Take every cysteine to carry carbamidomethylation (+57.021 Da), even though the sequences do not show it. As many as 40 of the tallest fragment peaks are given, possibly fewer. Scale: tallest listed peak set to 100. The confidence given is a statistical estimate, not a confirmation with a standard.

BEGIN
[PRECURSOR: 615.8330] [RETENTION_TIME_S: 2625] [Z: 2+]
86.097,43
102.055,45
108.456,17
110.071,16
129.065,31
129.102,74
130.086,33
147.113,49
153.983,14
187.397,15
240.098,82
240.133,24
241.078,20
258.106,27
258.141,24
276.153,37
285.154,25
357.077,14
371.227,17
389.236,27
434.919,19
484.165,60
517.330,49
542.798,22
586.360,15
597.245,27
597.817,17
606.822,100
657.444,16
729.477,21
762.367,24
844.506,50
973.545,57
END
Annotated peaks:
p-H2O²⁺	606.822
b2-H2O	240.098
y1-H2O	129.102
b4-H2O	484.165
y8	973.545
y7	844.506
y4	517.330
y1	147.113
a1	102.055
Imm-L/I	86.097
y2	276.153
y1-NH3	130.086
y3	389.236
b5-H2O	597.245
b2	258.106
y2-H2O	258.141
y9-NH3²⁺	542.798
y6	729.477
b2-NH3	241.078
y3-H2O	371.227
Possible sequences: {"EQEDIVKIEK": "very high"}
Precursor error: +0.9 ppm | Explained intensity: 78% | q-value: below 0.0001 | Neutral mass: 1229.651 Da

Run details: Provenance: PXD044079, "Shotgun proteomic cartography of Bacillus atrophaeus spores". The biological source of the sample is Bacillus atrophaeus ATCC 9372. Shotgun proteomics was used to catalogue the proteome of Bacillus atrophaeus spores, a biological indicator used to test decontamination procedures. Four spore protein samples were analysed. Recorded for this sample: strain: ATCC 9372; material: spores; extract: SDS-PAGE single band, trypsin digest. Digestion was done with trypsin. Acquisition instrument: Q Exactive HF.